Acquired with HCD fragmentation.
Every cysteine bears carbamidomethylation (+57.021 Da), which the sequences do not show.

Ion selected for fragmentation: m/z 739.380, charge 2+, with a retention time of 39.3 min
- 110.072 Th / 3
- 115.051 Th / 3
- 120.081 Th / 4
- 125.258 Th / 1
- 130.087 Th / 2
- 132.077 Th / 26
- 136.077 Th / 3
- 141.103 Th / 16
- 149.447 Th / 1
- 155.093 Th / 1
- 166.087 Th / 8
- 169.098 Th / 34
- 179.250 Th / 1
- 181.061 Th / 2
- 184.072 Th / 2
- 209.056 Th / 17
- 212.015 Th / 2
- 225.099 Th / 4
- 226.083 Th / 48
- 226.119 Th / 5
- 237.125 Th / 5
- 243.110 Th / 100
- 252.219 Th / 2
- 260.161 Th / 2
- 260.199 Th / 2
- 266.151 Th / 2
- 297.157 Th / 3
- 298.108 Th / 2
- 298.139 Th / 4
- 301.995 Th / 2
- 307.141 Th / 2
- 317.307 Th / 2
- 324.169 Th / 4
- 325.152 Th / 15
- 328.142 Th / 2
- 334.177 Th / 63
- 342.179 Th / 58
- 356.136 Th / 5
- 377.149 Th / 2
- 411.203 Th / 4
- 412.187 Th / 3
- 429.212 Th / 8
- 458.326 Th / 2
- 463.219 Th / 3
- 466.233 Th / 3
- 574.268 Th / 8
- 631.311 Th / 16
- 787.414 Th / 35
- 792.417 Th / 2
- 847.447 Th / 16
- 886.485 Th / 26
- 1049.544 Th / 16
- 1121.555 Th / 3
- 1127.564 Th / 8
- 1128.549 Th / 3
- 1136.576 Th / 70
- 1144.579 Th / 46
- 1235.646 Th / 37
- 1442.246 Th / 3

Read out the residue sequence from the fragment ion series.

Precursor m/z = 739.380, charge = 2+, neutral mass = 1476.745 Da.

Beginning at water plus a proton (19.018), read the y ions from the C-terminus:
y1 166.087: +147.069 = F
y2 237.125: +71.038 = A
y3 334.177: +97.052 = P
y4 463.219: +129.042 = E
y6 631.311: +168.092 = maybe A + P; order not shown
y7 787.414: +156.103 = R
y8 886.485: +99.071 = V
y9 1049.544: +163.059 = Y
y10 1136.576: +87.032 = S
y11 1235.646: +99.070 = V
The whole peptide (MH+) lies 242.11 above the last y ion, matching maybe E + L/I, or N + Q; order not shown

Series: b; read from: N-terminus; start: a proton (1.007):
b2 243.110: +242.103 = maybe N + Q; order not shown
b3 342.179: +99.069 = V
b4 429.212: +87.033 = S
b ion 847.447: +418.235 = residues not identified by this step
b ion 1144.579: +297.132 = residues not identified by this step
Remainder from the last b ion to MH+ minus water: 315.16 = residues not identified by this step

Result: {242.103}VSYVR{168.092}EPAF, incomplete where a mass is shown.

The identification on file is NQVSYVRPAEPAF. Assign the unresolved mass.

242.103: NQ, 242.102 by calculation
168.092: PA, 168.090 by calculation
Its calculated mass is 1476.736 Da, and the precursor gives 1476.745.

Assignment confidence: 99%
Peaks accounted for:
120.08,Imm-F
136.08,Imm-Y
141.10,internal PA-CO
166.09,y1
169.10,internal PA
225.10,b2-H2O
226.08,b2-NH3
237.13,y2
243.11,b2
298.14,internal PAE
324.17,b3-H2O
325.15,b3-NH3
334.18,y3
342.18,b3
411.20,b4-H2O
412.19,b4-NH3
429.21,b4
463.22,y4
466.23,internal PAEPA
574.27,b5-H2O
631.31,y6
787.41,y7
847.45,b7
886.49,y8
1049.54,y9
1136.58,y10
1144.58,b10
1235.65,y11